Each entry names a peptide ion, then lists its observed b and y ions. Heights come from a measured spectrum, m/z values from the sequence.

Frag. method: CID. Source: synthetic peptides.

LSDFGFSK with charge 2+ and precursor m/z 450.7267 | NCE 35
147.113: 30 = y(1); 201.123: 280 = b(2); 234.145: 40 = y(2); 316.150: 70 = b(3); 350.669: 20 = y(6)(2+)
381.213: 30 = y(3); 394.185: 40 = y(7)(2+); 438.235: 200 = y(4); 463.219: 20 = b(4); 520.240: 30 = b(5)
585.303: 200 = y(5); 667.309: 30 = b(6); 700.330: 999 = y(6); 754.341: 60 = b(7); 787.362: 490 = y(7)

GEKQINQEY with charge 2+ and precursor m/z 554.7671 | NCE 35
182.081: 440 = y(1); 187.071: 90 = b(2); 222.116: 30 = b(4)(2+); 278.658: 30 = b(5)(2+); 311.124: 260 = y(2)
315.166: 130 = b(3); 399.709: 190 = b(7)(2+); 439.182: 460 = y(3); 443.225: 260 = b(4); 461.735: 100 = y(7)(2+)
464.230: 999 = b(8)(2+); 526.256: 40 = y(8)(2+); 666.309: 210 = y(5); 670.352: 609 = b(6); 794.368: 450 = y(6)
798.410: 849 = b(7); 922.463: 340 = y(7); 927.453: 809 = b(8)

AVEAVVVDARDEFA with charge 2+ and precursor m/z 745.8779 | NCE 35
237.123: 40 = y(2); 300.155: 10 = b(3); 371.193: 50 = b(4); 470.261: 90 = b(5); 481.193: 30 = y(4)
505.785: 10 = b(10)(2+); 563.299: 30 = b(11)(2+); 569.329: 140 = b(6); 627.820: 200 = b(12)(2+); 637.294: 90 = y(5)
660.825: 20 = y(12)(2+); 668.398: 120 = b(7); 701.354: 999 = b(13)(2+); 708.331: 60 = y(6); 710.359: 20 = y(13)(2+)
783.425: 50 = b(8); 823.358: 150 = y(7); 854.462: 70 = b(9); 922.427: 130 = y(8); 1010.563: 140 = b(10)
1021.495: 140 = y(9); 1120.563: 20 = y(10); 1125.590: 30 = b(11); 1191.600: 10 = y(11); 1254.632: 330 = b(12)

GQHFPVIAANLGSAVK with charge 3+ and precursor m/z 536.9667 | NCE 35
246.181: 20 = y(2); 317.218: 20 = y(3); 333.672: 70 = b(6)(2+); 344.703: 20 = y(7)(2+); 380.222: 30 = y(8)(2+)
390.214: 250 = b(7)(2+); 404.250: 70 = y(4); 415.740: 130 = y(9)(2+); 425.732: 210 = b(8)(2+); 461.272: 999 = y(5)
470.215: 10 = b(4); 472.282: 130 = y(10)(2+); 518.272: 280 = b(10)(2+); 567.267: 20 = b(5); 574.814: 879 = b(11)(2+)
603.325: 100 = b(12)(2+); 646.841: 30 = b(13)(2+); 666.336: 130 = b(6); 682.359: 50 = b(14)(2+); 688.399: 280 = y(7)
731.894: 769 = b(15)(2+); 759.436: 160 = y(8); 779.420: 110 = b(7); 830.473: 150 = y(9); 850.457: 40 = b(8)
921.494: 20 = b(9); 943.557: 20 = y(10); 1035.537: 20 = b(10)

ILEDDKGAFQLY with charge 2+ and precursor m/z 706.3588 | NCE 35
227.175: 90 = b(2); 295.165: 180 = y(2); 356.218: 40 = b(3); 423.224: 70 = y(3); 471.245: 50 = b(4)
559.280: 699 = b(10)(2+); 570.292: 100 = y(4); 586.272: 90 = b(5); 593.275: 100 = y(10)(2+); 615.822: 999 = b(11)(2+)
641.329: 30 = y(5); 649.817: 50 = y(11)(2+); 698.351: 20 = y(6); 714.367: 30 = b(6); 771.388: 10 = b(7)
826.446: 30 = y(7); 842.425: 210 = b(8); 941.473: 60 = y(8); 989.494: 220 = b(9); 1056.500: 100 = y(9)
1117.552: 480 = b(10); 1185.542: 250 = y(10); 1230.636: 60 = b(11)

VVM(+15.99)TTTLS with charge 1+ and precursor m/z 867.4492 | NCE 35
346.180: 32 = b(3); 447.227: 32 = b(4); 548.275: 97 = b(5); 649.323: 161 = b(6); 669.312: 32 = y(6)
762.407: 999 = b(7)

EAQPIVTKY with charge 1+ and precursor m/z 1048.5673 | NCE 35
310.176: 150 = y(2); 329.146: 70 = b(3); 411.224: 380 = y(3); 426.198: 10 = b(4); 510.292: 320 = y(4)
539.282: 689 = b(5); 623.376: 20 = y(5); 638.351: 629 = b(6); 720.429: 999 = y(6); 739.398: 400 = b(7)
848.488: 30 = y(7); 867.493: 150 = b(8); 919.525: 120 = y(8)

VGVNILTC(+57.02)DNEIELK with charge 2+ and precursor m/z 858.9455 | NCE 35
260.197: 30 = y(2); 370.208: 40 = b(4); 389.239: 70 = y(3); 483.293: 150 = b(5); 502.324: 70 = y(4)
596.377: 170 = b(6); 617.803: 30 = y(10)(2+); 631.366: 40 = y(5); 697.424: 40 = b(7); 731.366: 50 = y(12)(2+)
745.409: 110 = y(6); 780.901: 30 = y(13)(2+); 809.411: 10 = y(14)(2+); 972.482: 50 = b(9); 1020.467: 450 = y(8)
1086.525: 20 = b(10); 1121.514: 999 = y(9); 1215.567: 60 = b(11); 1234.598: 869 = y(10); 1328.651: 130 = b(12)
1347.682: 120 = y(11); 1457.694: 100 = b(13); 1461.725: 40 = y(12); 1570.778: 70 = b(14)

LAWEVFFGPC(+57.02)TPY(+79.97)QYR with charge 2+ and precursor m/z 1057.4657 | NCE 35
338.182: 10 = y(2); 466.241: 10 = y(3); 500.250: 30 = b(4); 599.319: 70 = b(5); 684.776: 20 = y(10)(2+)
709.271: 10 = y(4); 746.387: 140 = b(6); 758.310: 10 = y(11)(2+); 806.323: 320 = y(5); 807.844: 80 = y(12)(2+)
872.365: 20 = y(13)(2+); 893.456: 360 = b(7); 907.371: 110 = y(6); 950.477: 280 = b(8); 965.405: 100 = y(14)(2+)
1000.924: 20 = y(15)(2+); 1047.530: 20 = b(9); 1067.402: 20 = y(7); 1164.454: 569 = y(8); 1207.560: 60 = b(10)
1221.476: 999 = y(9); 1308.608: 180 = b(11); 1368.544: 360 = y(10); 1515.613: 280 = y(11); 1614.681: 50 = y(12)
1648.691: 20 = b(13); 1776.749: 10 = b(14); 1939.812: 20 = b(15)

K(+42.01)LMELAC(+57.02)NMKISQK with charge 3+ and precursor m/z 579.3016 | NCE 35
284.197: 90 = b(2); 362.203: 20 = y(3); 415.237: 60 = b(3); 475.287: 10 = y(4); 504.752: 30 = y(8)(2+)
540.270: 80 = y(9)(2+); 544.280: 30 = b(4); 567.261: 30 = b(9)(2+); 596.812: 100 = y(10)(2+); 657.364: 10 = b(5)
661.334: 180 = y(11)(2+); 726.854: 999 = y(12)(2+); 728.401: 30 = b(6); 783.396: 110 = y(13)(2+); 795.396: 10 = b(13)(2+)